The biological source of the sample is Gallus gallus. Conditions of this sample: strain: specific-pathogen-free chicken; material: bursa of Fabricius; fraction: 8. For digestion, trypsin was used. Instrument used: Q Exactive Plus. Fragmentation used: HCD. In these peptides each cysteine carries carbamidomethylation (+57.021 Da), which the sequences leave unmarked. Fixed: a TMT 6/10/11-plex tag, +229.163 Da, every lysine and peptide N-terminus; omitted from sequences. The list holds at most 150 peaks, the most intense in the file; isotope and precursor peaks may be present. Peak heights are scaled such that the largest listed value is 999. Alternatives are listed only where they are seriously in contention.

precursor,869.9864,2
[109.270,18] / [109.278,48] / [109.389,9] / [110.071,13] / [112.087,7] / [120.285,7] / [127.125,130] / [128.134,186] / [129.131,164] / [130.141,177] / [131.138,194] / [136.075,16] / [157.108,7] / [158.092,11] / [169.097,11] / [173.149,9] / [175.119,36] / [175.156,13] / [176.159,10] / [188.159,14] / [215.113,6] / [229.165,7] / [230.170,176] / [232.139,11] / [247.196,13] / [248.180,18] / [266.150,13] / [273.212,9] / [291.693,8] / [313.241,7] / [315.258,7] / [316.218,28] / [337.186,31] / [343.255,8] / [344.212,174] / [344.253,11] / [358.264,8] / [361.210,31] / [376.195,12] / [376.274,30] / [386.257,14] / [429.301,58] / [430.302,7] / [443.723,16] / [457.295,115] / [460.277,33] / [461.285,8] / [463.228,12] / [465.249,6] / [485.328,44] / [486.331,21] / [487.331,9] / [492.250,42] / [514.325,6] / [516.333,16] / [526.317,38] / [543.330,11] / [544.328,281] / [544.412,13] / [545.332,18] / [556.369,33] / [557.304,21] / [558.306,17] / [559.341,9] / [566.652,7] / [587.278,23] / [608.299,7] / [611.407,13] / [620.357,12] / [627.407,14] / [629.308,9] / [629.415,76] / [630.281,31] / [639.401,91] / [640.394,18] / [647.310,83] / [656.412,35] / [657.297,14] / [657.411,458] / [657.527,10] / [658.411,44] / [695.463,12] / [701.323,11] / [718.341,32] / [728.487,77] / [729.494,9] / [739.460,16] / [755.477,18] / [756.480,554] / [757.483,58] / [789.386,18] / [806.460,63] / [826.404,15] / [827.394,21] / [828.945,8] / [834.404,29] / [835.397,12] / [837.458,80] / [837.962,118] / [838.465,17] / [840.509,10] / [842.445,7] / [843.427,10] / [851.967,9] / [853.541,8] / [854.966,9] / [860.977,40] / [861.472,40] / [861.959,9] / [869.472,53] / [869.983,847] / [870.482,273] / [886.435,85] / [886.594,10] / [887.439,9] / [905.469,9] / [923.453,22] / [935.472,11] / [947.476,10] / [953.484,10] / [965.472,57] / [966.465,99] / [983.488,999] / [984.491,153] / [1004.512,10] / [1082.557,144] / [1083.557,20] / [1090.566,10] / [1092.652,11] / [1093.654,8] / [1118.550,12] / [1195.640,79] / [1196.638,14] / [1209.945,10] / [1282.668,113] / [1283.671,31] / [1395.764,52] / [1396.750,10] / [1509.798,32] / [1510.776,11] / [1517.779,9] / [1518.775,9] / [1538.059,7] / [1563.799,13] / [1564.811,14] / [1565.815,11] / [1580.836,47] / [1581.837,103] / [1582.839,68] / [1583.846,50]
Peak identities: R-NH3 immonium at 112.087; reporter ion at 127.125; reporter ion at 128.134; reporter ion at 129.131; reporter ion at 130.141; reporter ion at 131.138; y1-H2O+ at 157.108; y1-NH3+ at 158.092; int(PA) at 169.097; y1+ at 175.119; y2-NH3+ at 215.113; intact tag at 230.170; y2+ at 232.139; int(PPA) at 266.150; a1+ at 316.218; int(PPAA) at 337.186; b1+ at 344.212; y4+ at 376.195; a2+ at 429.301; a2+ 13C at 430.302; y10++ at 443.723; b2+ at 457.295; y5+ at 463.228; y11++ at 492.250; a3+ at 516.333; b3-H2O+ at 526.317; b3+ at 544.328; b3+ 13C at 545.332; a4+ at 629.415; y7-NH3+ at 630.281; b4-H2O+ at 639.401; y7+ at 647.310; b4+ at 657.411; b4+ 13C at 658.411; y8-NH3+ at 701.323; y8+ at 718.341; a5+ at 728.487; a5+ 13C at 729.494; b5-NH3+ at 739.460; b5+ at 756.480; b5+ 13C at 757.483; y9+ at 789.386; b6+ at 853.541; prec-H2O++ at 860.977; prec-H2O++ 13C at 861.472; prec++ at 869.983; prec++ 13C at 870.482; y10+ at 886.435; y10+ 13C at 887.439; y11-H2O+ at 965.472; y11-NH3+ at 966.465; y11+ at 983.488; y11+ 13C at 984.491; y12+ at 1082.557; y12+ 13C at 1083.557; b9+ at 1092.652; b9+ 13C at 1093.654; y13+ at 1195.640; y13+ 13C at 1196.638; y14+ at 1282.668; y14+ 13C at 1283.671; y15+ at 1395.764
Best match: NLSLVPPAAPSSGSGR
ID confidence: secure
PTMs: only the fixed ones; Calculated mass: 1737.9576 Da; Explained intensity: 79%; Bonds covered: 13 of 15; Precursor neutral mass: 1737.958 Da